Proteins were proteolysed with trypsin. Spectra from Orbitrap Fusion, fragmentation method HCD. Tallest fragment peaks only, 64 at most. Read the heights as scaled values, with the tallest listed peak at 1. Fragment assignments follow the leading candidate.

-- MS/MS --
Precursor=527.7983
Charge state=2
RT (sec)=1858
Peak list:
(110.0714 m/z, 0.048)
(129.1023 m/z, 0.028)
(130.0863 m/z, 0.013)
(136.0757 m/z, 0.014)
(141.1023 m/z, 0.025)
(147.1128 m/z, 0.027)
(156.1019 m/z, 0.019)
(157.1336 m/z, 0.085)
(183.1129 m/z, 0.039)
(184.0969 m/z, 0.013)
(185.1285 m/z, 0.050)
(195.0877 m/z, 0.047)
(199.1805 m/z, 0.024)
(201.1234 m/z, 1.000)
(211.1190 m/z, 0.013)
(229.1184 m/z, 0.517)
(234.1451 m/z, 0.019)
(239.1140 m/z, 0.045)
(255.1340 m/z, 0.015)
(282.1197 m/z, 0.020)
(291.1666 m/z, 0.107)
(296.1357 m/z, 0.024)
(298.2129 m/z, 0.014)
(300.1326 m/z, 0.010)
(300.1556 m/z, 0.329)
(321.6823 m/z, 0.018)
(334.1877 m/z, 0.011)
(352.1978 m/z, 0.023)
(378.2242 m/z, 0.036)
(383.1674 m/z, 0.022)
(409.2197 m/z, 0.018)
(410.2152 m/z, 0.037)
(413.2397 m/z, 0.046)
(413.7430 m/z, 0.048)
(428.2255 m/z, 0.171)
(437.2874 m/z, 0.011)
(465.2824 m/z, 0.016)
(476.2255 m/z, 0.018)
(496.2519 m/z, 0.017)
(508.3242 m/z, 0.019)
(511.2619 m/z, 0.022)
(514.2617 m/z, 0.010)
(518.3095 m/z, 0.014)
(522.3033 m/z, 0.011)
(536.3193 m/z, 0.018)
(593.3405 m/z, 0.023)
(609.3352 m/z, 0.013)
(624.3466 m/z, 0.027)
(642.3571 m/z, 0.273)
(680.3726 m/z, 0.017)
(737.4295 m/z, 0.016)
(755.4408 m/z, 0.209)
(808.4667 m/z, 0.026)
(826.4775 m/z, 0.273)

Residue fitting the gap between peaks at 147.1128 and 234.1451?
A gap of 87.0323 fits serine (S), residue mass 87.0320.

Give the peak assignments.
147.1128 y1
234.1451 y2
291.1666 y3
428.2255 y4
642.3571 y6
321.6823 y6^2+
755.4408 y7
378.2242 y7^2+
826.4775 y8
413.7430 y8^2+
229.1184 b2
300.1556 b3
413.2397 b4
129.1023 y1-H2O
130.0863 y1-NH3
410.2152 y4-H2O
511.2619 y5-H2O
624.3466 y6-H2O
737.4295 y7-H2O
808.4667 y8-H2O
201.1234 a2
157.1336 internal-LA-CO
185.1285 internal-LA
195.0877 internal-HG
211.1190 internal-TH-CO
239.1140 internal-TH
282.1197 internal-HGS
296.1357 internal-THG
298.2129 internal-LAI
334.1877 internal-ITH-H2O
352.1978 internal-ITH
383.1674 internal-THGS
409.2197 internal-ITHG
465.2824 internal-IITH
110.0714 immonium H

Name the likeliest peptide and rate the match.
DLAIITHGSK - 99%